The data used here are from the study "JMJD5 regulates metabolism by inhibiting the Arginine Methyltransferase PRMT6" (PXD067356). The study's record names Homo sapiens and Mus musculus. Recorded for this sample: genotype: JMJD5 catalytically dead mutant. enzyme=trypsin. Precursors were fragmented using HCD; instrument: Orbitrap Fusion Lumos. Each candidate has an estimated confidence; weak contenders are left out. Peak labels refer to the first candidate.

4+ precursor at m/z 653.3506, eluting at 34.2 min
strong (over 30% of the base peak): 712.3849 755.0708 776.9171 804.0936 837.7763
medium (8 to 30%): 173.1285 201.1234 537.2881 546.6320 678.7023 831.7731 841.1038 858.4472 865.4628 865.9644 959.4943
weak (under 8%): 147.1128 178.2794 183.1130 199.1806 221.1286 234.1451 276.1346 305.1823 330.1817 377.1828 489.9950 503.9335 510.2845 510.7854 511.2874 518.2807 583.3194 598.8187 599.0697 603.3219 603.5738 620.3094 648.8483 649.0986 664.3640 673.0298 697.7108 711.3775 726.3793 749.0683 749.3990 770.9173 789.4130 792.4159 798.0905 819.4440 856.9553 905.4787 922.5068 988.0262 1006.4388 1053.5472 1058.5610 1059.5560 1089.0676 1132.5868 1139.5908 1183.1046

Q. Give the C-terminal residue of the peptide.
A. K (lysine).

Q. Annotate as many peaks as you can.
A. y1 (147.1128), a2 (173.1285), b2-H2O (183.1130), b2 (201.1234), y2 (234.1451), FQ internal (276.1346), y3 (305.1823), b3-H2O (330.1817), TFQ internal (377.1828), y14+++ (518.2807), y21++++ (603.3219), y21++++ M+1 (603.5738), y6 (620.3094), precursor-H2O++++ (648.8483), precursor-NH3++++ (649.0986), y12++ (664.3640), y18+++ (678.7023), y19+++ (712.3849), y20+++ (755.0708), y14++ (776.9171), y21+++ (804.0936), y22+++ (837.7763), b9 (1058.5610), y19-NH3++ (1059.5560)

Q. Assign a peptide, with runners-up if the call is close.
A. VTFQTPLRDPQTHRILSPSMASK (prob. 99%)